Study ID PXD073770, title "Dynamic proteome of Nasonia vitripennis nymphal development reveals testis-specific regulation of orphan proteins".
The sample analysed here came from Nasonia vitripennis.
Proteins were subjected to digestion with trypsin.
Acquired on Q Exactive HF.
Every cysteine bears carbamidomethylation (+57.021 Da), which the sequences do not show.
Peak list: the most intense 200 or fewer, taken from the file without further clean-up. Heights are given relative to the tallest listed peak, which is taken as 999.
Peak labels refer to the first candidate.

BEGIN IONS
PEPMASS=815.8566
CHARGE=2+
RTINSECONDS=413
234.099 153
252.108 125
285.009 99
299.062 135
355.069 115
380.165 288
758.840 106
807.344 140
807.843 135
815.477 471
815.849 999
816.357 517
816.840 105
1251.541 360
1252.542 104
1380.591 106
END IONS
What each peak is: y15 (1251.541) | y17(2+) (758.840) | b3 (252.108) | b4 (380.165) | b3-H2O (234.099) | precursor-NH3(2+) (807.344) | precursor-NH3(2+) iso1 (807.843) | y15 iso1 (1252.542)
Top hit: GGHQGGQGGQGGGSGYGGR
Posterior probability: 0.60